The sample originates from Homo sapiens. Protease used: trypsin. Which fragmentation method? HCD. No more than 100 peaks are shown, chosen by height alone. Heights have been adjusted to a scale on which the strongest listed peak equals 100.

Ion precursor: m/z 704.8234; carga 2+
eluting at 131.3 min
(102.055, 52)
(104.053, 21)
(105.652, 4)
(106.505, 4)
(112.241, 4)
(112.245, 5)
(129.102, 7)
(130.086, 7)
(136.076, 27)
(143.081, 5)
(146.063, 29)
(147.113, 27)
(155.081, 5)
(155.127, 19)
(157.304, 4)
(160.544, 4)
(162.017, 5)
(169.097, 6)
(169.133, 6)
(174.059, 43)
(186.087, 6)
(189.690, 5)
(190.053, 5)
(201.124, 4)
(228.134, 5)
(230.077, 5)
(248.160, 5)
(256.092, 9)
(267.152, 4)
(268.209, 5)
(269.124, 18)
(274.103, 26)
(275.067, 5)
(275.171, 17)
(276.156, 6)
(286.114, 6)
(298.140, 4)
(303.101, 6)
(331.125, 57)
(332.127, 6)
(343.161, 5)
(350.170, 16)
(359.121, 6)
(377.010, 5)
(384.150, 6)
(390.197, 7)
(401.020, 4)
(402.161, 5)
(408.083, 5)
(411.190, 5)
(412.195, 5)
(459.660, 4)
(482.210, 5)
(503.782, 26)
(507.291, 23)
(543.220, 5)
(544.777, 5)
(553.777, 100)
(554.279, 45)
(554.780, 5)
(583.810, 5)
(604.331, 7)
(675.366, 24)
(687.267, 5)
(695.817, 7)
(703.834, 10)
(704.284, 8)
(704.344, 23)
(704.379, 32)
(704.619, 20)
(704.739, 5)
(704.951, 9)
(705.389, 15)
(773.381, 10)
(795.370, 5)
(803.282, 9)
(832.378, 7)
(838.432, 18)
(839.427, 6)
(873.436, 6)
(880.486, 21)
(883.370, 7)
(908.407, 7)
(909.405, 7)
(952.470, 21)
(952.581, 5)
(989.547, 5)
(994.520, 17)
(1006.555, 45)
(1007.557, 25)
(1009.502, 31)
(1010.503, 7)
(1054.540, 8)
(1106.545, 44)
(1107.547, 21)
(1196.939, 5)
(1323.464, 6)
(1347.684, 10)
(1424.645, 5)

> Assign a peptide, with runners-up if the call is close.
(+42.01)-MEPGNYATLDGAK (high, 99%)

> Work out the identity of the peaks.
102.055 -> imm E; 104.053 -> imm M; 129.102 -> y1-H2O; 130.086 -> y1-NH3; 136.076 -> imm Y; 146.063 -> a1; 147.113 -> y1; 155.081 -> int. PG; 174.059 -> b1; 201.124 -> y2-NH3; 269.124 -> int. PGN; 275.171 -> y3; 303.101 -> b2; 390.197 -> y4; 544.777 -> y11-H2O++; 553.777 -> y11++; 554.279 -> y11++ isotope; 554.780 -> y11++ 2nd isotope; 604.331 -> y6; 675.366 -> y7; 695.817 -> precursor-H2O++; 838.432 -> y8; 952.470 -> y9; 1009.502 -> y10; 1010.503 -> y10 isotope; 1106.545 -> y11; 1107.547 -> y11 isotope

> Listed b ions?
b1 and b2.